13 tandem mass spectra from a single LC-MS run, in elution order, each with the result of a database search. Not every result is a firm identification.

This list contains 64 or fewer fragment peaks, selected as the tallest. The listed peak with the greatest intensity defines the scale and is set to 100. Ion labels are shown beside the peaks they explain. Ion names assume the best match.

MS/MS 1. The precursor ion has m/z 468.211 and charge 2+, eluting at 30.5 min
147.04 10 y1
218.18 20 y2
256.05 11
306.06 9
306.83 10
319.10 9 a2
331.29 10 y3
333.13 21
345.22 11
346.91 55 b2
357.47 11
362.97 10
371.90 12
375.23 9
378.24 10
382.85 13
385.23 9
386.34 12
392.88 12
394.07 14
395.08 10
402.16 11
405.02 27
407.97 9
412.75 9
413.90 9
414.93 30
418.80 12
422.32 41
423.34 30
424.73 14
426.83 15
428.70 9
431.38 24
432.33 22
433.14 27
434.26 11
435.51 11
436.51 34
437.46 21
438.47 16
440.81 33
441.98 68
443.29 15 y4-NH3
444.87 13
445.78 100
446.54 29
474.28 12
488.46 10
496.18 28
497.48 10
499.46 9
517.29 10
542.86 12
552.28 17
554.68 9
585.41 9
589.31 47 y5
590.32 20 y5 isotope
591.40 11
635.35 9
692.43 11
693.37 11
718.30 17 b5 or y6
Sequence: [+57.0215]-C[+57.0215]EEEIAK, 30%

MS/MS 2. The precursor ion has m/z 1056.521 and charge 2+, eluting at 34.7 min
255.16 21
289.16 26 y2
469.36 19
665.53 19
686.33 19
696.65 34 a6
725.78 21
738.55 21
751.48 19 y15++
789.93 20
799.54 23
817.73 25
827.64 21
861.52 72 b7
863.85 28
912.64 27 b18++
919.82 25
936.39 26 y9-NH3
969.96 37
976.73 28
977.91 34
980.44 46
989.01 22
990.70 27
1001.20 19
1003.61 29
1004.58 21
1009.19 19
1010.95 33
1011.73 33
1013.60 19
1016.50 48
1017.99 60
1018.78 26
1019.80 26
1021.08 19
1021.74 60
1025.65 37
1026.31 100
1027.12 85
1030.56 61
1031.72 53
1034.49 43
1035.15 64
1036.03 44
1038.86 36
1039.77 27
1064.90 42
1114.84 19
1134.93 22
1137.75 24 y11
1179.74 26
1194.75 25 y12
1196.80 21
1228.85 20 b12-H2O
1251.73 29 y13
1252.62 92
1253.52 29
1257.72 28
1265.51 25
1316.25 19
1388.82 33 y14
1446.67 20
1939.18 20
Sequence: [+57.0215]-RVLGQLHGGPSSC[+57.0215]SATGTNR, 30%

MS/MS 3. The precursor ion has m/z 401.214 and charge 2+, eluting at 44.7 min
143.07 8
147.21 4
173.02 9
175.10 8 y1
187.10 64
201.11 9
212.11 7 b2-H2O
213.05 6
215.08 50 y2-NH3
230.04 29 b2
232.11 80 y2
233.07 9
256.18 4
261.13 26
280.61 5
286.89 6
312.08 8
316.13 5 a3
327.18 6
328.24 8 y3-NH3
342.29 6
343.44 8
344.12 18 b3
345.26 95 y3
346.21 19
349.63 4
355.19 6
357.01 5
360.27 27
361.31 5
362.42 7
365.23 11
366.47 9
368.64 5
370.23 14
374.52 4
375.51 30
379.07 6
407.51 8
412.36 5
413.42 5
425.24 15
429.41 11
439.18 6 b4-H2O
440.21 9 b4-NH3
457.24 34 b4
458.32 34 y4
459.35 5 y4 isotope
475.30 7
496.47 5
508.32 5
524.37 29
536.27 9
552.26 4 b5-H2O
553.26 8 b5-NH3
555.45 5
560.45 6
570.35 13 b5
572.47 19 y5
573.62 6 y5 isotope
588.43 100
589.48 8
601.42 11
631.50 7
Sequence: DNNLLGR, 90%
Monoisotopic mass: 800.4141 Da

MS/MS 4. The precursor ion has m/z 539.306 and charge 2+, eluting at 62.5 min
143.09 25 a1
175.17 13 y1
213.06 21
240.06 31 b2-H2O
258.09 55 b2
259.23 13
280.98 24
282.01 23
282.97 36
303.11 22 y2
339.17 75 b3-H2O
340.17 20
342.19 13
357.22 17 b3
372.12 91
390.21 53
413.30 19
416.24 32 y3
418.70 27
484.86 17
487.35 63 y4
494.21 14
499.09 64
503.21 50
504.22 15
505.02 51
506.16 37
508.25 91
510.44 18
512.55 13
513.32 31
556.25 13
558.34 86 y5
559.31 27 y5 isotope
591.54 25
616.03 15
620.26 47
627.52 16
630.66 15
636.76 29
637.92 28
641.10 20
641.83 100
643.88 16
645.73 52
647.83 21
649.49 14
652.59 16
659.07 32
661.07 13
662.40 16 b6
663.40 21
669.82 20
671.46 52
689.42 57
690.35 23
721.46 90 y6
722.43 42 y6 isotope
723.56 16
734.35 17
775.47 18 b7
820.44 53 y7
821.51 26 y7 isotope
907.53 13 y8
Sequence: [+57.0215]-LSVYAALQR, 80%

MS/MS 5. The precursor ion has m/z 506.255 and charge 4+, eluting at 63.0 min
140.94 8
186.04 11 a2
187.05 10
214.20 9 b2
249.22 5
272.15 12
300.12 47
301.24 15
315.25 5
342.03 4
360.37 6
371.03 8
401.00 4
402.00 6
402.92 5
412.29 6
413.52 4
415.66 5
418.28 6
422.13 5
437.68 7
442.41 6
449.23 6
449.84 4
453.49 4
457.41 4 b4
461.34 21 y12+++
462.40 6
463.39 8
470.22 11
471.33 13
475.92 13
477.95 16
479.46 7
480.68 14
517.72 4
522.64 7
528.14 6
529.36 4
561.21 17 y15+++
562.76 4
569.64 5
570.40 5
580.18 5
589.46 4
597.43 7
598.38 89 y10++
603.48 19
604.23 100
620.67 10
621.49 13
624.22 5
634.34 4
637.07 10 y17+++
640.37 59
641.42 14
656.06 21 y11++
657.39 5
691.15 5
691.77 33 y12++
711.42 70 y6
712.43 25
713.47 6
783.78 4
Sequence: NVQDAIADAEQRGEH[+57.0215]ALK, 30%; else NVQDAIADAE[+57.0215]QRGEHALK, 25%; else NVQDAIADAEQRGE[+57.0215]HALK, 10%
Localization is not certain.

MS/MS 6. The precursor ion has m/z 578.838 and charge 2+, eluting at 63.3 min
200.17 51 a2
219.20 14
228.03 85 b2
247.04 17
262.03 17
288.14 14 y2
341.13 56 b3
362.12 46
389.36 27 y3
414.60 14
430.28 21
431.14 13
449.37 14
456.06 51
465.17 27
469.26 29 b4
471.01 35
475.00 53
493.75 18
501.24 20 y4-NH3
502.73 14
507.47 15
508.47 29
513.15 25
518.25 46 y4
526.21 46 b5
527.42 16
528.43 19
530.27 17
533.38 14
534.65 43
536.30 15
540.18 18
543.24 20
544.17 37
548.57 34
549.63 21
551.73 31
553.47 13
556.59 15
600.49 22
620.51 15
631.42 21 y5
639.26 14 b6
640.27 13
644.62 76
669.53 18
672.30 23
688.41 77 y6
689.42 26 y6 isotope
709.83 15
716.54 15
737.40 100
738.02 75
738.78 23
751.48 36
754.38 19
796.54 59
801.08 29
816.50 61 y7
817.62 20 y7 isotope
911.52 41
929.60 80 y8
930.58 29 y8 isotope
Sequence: [+57.0215]-AVIQGLETLR, 65%

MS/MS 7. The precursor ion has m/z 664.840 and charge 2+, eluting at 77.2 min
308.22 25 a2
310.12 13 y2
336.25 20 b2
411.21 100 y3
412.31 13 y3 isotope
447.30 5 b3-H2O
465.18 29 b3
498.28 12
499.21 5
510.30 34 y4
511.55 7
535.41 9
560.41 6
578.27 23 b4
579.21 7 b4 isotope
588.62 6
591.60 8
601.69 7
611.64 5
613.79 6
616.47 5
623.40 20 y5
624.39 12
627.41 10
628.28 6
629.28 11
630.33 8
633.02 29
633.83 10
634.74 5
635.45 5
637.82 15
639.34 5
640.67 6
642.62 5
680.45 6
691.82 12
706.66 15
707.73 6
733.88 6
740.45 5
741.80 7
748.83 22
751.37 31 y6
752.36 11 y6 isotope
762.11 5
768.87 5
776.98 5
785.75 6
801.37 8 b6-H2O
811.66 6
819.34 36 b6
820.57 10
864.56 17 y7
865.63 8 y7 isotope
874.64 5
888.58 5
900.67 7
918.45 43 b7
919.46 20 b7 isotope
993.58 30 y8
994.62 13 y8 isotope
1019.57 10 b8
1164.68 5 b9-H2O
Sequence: [+57.0215]-DYELQLVTYK, 75%

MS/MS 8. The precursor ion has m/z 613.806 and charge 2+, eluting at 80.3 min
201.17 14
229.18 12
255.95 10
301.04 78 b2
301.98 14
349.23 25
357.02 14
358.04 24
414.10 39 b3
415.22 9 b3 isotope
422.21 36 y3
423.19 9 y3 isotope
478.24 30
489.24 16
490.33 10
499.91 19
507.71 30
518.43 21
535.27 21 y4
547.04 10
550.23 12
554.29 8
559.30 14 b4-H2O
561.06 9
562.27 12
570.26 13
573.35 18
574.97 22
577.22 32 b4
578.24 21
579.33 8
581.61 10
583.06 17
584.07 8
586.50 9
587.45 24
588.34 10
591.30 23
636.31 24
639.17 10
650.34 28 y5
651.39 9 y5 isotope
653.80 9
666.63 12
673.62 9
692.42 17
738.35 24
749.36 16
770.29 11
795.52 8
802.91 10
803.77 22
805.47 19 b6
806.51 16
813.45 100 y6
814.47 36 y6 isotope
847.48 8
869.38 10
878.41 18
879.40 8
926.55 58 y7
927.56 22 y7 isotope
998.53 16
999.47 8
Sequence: [+57.0215]-DQIYDIFQK, 70%

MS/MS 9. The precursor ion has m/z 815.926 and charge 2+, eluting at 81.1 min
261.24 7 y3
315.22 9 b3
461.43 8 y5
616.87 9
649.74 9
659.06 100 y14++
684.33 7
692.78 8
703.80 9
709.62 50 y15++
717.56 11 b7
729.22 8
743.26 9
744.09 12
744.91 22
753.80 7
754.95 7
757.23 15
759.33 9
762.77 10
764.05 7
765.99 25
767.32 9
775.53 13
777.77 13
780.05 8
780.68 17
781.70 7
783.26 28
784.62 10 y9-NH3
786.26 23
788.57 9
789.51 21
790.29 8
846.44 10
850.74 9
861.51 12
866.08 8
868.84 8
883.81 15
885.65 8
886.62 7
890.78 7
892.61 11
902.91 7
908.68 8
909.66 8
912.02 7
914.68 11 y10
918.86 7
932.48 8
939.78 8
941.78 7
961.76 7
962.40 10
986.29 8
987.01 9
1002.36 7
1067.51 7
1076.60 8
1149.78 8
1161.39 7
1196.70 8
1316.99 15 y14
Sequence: [+43.0058]-GLTPTGM[+15.9949]LPSGVLSGGK, 35%

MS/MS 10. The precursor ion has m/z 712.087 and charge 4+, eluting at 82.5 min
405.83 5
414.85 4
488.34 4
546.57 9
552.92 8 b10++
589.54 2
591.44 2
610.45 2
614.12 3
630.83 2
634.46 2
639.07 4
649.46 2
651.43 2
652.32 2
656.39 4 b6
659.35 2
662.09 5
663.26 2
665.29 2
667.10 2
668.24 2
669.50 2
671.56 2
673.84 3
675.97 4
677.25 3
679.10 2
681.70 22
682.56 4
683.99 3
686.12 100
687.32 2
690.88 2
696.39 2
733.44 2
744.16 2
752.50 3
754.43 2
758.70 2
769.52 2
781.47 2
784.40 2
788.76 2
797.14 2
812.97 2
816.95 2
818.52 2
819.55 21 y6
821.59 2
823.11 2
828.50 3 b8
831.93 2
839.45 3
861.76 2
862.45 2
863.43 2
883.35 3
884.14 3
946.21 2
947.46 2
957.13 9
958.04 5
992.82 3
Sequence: IC[+57.0215]DPGLTAFEPEALGNLVEGMDFH[+57.0215]R, 20%; else IC[+57.0215]DPGLTAFEPEALGNLVEGMD[+57.0215]FHR, 5%; else IC[+57.0215]DPGLTAFEPEALGNLVEGM[+57.0215]DFHR, 5%
Localization is not certain.

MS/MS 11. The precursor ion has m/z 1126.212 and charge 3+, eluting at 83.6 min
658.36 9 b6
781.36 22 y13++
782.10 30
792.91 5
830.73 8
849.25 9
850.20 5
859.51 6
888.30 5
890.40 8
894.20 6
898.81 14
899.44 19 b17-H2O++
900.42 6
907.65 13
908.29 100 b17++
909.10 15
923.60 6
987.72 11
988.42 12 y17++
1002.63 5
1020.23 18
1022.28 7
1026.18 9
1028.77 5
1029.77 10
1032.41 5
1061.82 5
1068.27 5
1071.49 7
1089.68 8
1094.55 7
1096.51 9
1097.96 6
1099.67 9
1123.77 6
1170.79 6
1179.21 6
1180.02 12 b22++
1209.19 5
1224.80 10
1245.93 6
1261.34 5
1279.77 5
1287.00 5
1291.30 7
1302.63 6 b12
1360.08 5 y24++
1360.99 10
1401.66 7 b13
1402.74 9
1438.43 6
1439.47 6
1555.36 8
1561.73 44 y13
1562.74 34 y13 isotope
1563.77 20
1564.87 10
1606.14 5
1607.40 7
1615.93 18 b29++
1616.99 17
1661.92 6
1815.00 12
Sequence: RLSATEPSDEDTVSLN[+0.9840]VPMSNIMEEEQIIK, 35%; else RLSATEPSDEDTVSLNVPMSNIMEEEQ[+0.9840]IIK, 25%; else RLSATEPSDEDTVSLNVPMSN[+0.9840]IMEEEQIIK, 10%
Localization is not certain.

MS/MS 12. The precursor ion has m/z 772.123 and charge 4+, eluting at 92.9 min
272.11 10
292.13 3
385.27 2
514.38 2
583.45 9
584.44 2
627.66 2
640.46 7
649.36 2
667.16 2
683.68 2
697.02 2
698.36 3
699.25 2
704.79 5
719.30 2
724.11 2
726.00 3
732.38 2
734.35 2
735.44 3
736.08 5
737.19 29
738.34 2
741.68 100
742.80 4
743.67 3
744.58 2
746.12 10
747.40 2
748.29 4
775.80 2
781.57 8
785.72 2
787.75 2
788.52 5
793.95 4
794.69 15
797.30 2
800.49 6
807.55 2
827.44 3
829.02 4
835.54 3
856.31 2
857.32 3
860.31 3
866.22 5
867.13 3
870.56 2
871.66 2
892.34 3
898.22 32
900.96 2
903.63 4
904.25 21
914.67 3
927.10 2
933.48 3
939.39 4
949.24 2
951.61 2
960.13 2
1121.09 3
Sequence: no peptide assigned

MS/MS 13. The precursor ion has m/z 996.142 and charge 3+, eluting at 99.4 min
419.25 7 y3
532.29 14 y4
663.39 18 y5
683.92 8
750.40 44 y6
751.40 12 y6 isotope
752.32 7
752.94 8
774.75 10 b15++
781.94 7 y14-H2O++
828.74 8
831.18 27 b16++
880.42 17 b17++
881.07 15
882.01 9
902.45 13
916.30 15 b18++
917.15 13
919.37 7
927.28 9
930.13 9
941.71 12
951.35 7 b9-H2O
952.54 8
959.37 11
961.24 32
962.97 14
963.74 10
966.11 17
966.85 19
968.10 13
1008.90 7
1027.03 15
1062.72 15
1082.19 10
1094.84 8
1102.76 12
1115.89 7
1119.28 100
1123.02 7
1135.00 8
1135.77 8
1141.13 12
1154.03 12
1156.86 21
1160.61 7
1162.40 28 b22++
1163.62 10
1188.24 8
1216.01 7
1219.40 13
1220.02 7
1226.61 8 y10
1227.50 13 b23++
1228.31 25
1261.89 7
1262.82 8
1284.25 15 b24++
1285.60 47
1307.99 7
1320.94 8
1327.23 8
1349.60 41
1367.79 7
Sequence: SNHAEAAQC[+57.0215]LVHSAALVAEYLSMLEDR at M+1, 50%; else SN[+0.9840]HAEAAQC[+57.0215]LVHSAALVAEYLSMLEDR, 25%; else SNHAEAAQ[+0.9840]C[+57.0215]LVHSAALVAEYLSMLEDR, 10%

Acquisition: Species sampled: Homo sapiens. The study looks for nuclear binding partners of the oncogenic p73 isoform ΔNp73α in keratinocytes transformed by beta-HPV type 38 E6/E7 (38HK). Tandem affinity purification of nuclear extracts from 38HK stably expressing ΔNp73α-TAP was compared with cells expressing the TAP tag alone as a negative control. Conditions of this sample: strain: 38HK (HPV38 E6/E7-transformed keratinocytes); material: nuclear protein extract; extract: tandem affinity purification (IgG then calmodulin). The proteins were cleaved with trypsin. How were the spectra acquired? On LTQ Orbitrap Elite, using CID. Expect fragment mass errors of up to 0.5 m/z.